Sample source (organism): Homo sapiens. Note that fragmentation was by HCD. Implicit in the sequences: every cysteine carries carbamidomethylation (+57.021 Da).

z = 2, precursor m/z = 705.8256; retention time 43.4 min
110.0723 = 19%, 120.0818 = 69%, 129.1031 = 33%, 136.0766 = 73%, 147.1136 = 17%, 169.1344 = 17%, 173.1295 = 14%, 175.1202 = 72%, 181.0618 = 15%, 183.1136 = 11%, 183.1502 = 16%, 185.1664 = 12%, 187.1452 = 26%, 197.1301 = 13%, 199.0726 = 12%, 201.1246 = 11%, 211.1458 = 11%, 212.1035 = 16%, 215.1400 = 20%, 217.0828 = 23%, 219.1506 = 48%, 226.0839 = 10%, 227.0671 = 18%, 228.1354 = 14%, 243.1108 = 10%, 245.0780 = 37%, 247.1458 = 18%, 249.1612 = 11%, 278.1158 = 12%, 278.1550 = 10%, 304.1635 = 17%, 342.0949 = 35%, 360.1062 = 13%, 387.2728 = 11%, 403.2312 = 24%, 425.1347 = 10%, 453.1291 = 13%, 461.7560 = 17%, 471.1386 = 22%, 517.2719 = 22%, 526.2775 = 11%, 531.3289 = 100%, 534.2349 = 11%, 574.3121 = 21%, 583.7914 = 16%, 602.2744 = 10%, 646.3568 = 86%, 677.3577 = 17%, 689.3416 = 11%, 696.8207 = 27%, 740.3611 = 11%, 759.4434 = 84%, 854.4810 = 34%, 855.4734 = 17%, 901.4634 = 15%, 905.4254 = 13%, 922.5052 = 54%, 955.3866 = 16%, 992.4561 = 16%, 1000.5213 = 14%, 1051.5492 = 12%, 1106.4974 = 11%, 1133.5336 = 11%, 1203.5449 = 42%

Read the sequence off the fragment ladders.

The neutral mass of the precursor (m/z 705.8256, 2+) is 1409.637 Da.

Stepping through the y ions from the C-terminus, beginning from water plus a proton (19.018):
y1 175.1202: +156.1024 = R
y2 304.1635: +129.0433 = E
y3 403.2312: +99.0677 = V
y4 531.3289: +128.0977 = K
y5 646.3568: +115.0279 = D
y6 759.4434: +113.0866 = L/I
y7 922.5052: +163.0618 = Y
y8 1051.5492: +129.0440 = E
The last y ion falls 359.09 short of MH+, which corresponds to a gap, left open

The b ladder begins at 1.007 (a proton) and is read from the N-terminus:
b2 245.0780: +244.0707 = a gap, perhaps D + E, or M(+15.99) + P
b3 360.1062: +115.0282 = D

Result: [244.0707]DEYLDKVER, incomplete where a mass is shown. L stands for leucine or isoleucine, which have the same mass.

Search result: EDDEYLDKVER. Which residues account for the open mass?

- ED: calculated 244.070, observed 244.0707
Calculated mass 1409.631 Da; observed 1409.637 Da.

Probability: 99%
Annotated peaks:
136.0766: immonium Y
175.1202: y1
217.0828: a2
227.0671: b2-H2O
245.0780: b2
304.1635: y2
342.0949: b3-H2O
360.1062: b3
403.2312: y3
461.7560: y7(2+)
471.1386: b4-H2O
517.2719: y8-H2O(2+)
526.2775: y8(2+)
531.3289: y4
583.7914: y9(2+)
646.3568: y5
696.8207: prec-H2O(2+)
759.4434: y6
922.5052: y7
1051.5492: y8